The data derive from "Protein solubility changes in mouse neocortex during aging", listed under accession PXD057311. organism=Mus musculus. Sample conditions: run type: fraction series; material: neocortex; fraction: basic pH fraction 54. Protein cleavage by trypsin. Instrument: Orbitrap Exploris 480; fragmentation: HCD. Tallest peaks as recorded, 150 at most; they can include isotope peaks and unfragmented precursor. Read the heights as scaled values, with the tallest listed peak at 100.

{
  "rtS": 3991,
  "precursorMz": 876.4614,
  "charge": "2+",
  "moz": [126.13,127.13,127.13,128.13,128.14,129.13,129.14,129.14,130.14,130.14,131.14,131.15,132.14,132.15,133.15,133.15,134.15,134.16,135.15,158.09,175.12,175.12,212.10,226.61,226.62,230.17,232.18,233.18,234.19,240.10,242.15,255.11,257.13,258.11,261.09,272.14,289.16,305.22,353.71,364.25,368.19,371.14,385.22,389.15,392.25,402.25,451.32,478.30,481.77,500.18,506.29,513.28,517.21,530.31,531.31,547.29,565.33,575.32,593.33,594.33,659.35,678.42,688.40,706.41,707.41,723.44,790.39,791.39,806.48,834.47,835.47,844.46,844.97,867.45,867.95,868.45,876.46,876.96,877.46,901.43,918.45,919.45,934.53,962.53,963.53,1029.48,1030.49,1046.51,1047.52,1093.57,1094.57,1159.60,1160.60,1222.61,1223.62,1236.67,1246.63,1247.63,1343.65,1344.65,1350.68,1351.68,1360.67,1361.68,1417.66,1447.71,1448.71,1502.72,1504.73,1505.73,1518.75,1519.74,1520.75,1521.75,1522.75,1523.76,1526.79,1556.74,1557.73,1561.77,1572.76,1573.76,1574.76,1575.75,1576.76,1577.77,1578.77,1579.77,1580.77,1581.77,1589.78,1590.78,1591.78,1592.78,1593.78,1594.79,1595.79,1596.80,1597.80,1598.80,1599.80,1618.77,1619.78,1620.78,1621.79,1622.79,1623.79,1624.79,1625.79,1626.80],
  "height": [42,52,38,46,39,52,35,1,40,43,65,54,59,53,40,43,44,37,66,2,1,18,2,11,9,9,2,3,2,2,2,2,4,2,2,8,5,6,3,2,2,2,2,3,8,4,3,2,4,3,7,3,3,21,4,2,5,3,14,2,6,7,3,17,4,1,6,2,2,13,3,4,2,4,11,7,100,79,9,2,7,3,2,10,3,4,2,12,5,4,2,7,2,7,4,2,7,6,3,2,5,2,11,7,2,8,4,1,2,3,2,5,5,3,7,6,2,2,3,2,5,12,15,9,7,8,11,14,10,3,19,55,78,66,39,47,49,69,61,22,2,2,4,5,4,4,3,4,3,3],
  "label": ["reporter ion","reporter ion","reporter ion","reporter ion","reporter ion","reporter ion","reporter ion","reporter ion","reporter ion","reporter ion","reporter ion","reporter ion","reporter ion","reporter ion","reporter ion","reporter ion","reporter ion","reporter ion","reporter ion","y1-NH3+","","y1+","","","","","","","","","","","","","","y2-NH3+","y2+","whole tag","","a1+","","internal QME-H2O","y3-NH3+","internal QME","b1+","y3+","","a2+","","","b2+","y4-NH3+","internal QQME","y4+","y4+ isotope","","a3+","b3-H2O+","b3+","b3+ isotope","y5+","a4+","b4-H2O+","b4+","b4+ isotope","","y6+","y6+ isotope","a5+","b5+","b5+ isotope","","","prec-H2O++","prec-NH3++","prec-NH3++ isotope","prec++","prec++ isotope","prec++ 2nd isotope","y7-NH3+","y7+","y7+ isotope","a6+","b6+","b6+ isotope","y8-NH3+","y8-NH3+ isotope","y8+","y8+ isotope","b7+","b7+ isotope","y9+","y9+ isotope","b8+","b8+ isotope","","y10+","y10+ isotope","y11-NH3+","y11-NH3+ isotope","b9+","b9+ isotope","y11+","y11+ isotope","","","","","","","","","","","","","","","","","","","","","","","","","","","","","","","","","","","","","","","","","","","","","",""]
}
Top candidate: [+304.2071]-SNSIQQMEQLNR (99%)
Mods: a TMTpro tag on the N-terminus; Precursor mass error: +7.2 ppm; Share of listed intensity explained: 64%; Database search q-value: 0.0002; Protein: E3 ubiquitin-protein ligase HECW2 (Hecw2, Q6I6G8); Protein positions: 856-867; Protein's organism: Mus musculus; Observed mass: 1750.908 Da; Stretches of unproven order: none